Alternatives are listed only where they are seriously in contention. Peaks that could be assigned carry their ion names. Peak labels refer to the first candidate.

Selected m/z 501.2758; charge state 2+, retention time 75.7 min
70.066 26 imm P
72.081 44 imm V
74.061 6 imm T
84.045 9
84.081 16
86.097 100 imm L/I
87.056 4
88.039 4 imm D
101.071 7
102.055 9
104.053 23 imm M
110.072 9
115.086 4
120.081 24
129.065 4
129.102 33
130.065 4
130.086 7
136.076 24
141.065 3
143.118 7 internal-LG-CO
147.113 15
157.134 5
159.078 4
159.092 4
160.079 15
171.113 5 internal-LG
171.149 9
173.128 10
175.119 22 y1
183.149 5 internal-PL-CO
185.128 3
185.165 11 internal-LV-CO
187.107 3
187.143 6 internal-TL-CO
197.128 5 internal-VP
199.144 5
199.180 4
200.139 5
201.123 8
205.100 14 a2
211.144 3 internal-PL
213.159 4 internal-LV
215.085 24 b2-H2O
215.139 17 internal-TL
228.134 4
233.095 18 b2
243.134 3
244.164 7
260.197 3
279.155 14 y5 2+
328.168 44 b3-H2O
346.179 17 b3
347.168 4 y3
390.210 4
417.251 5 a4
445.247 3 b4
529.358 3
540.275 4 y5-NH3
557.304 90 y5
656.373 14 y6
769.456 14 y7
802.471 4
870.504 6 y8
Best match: MTLVPLGDR [very strong, 99%]
Theoretical neutral mass: 1000.5376 Da | Precursor error: -0.5 ppm | Neutral mass: 1000.537 Da

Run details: Digestion was done with trypsin.